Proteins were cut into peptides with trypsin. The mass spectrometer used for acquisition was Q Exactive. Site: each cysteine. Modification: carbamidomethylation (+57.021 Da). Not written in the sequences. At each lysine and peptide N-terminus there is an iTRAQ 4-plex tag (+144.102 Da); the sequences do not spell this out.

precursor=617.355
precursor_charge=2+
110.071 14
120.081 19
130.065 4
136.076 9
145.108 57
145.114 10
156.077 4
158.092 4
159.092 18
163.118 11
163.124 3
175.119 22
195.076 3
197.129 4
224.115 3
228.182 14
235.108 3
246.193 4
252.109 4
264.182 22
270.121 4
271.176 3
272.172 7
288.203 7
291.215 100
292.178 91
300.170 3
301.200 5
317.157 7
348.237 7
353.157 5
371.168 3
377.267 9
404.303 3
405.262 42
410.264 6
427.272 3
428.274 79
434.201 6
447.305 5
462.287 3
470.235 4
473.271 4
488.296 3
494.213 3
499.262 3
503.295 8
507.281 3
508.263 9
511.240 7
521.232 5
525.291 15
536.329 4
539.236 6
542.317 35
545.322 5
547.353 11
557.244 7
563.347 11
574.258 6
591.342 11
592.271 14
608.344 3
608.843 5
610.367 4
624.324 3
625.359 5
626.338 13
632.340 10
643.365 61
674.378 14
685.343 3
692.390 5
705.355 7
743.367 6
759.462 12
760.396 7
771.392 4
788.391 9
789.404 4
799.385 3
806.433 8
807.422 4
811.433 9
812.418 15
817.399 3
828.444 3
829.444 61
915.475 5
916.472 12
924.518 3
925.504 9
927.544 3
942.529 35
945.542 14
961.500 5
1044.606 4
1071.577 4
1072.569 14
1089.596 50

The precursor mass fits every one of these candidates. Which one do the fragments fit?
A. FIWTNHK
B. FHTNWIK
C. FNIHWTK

FIWTNHK, choice A. b and y ions matched: 11 for A, 4 for B and 3 for C.

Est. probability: 0.99
Annotation: 110.07: imm(H), 120.08: imm(F), 145.11: cleaved tag, 159.09: imm(W), 224.12: int NH-CO, 252.11: int NH, 264.18: a(1), 291.22: y(1), 292.18: b(1), 300.17: int IW, 353.16: int TNH, 377.27: a(2), 405.26: b(2), 410.26: y(2)-H2O, 428.27: y(2), 525.29: y(3)-NH3, 539.24: int WTNH, 542.32: y(3), 563.35: a(3), 591.34: b(3), 608.34: p-H2O^2+, 608.84: p-NH3^2+, 625.36: y(4)-H2O, 626.34: y(4)-NH3, 643.37: y(4), 674.38: b(4)-H2O, 692.39: b(4), 789.40: b(5)-NH3, 806.43: b(5), 811.43: y(5)-H2O, 812.42: y(5)-NH3, 829.44: y(5), 924.52: y(6)-H2O, 925.50: y(6)-NH3, 942.53: y(6)